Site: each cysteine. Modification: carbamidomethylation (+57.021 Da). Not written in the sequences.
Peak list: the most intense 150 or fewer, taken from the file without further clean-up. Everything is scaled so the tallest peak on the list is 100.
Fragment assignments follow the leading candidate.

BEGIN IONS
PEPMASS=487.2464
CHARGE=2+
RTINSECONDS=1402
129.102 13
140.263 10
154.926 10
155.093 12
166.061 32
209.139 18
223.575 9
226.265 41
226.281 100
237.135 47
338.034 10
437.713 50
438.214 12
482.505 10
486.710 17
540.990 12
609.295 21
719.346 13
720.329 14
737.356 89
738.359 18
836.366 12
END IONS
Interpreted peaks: [(609.30, "y5"), (737.36, "y6 +Q"), (437.71, "y7++ +H"), (237.14, "b2 +VH"), (719.35, "y6-H2O"), (720.33, "y6-NH3"), (209.14, "a2"), (438.21, "y7++ iso1"), (738.36, "y6 iso1")]
Assignment: VHQETFGR [90%]
Mods: none
Calculated monoisotopic mass: 972.4777 Da
Share of listed intensity explained: 50%
Source protein: Splicing factor 3B subunit 3 (CHLRE_08g372800v5, A0A2K3DHC5)
Taxon: Chlamydomonas reinhardtii
Precursor neutral mass: 972.478 Da
Order not fixed by the main ion series: E4-R8

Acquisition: Organisms in this study: Synechocystis sp. PCC 6803 and Chlamydomonas reinhardtii. Experimental condition: extract: co-immunoprecipitation eluate, in-gel trypsin digest. Digestion protease: trypsin. The fragmentation method was HCD.